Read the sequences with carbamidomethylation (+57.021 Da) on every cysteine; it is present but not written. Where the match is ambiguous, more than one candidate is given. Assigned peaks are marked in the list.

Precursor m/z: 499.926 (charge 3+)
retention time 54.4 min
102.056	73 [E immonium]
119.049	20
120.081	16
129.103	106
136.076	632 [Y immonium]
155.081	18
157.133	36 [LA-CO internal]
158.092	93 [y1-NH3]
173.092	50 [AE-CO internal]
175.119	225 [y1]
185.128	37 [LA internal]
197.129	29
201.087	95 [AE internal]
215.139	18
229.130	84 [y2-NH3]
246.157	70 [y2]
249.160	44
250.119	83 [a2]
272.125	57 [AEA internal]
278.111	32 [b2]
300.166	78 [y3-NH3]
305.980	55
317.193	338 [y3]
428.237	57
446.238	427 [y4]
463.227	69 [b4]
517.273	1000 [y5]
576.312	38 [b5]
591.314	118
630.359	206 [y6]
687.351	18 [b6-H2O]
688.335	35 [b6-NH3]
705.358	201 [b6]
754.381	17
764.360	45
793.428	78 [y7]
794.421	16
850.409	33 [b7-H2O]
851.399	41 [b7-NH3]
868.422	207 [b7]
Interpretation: NYKGIEYLAEAAR - very strong
Theoretical neutral mass: 1496.7623 Da
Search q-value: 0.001
Source protein: Uncharacterized protein (CD630_15810, Q186D6)
Location: 111-123
Observed mass: 1496.756 Da
Specificity: one end was not made by the enzyme
Order not shown by the fragments: N1-Y2, K3-G4

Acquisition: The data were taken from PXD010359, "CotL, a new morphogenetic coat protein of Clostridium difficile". Species of origin: Clostridioides difficile 630. The sample: strain: 630; material: spores; extract: total spore proteins, urea 8 M. The peptides result from digestion with trypsin. How were the spectra acquired? On Q Exactive HF, using HCD.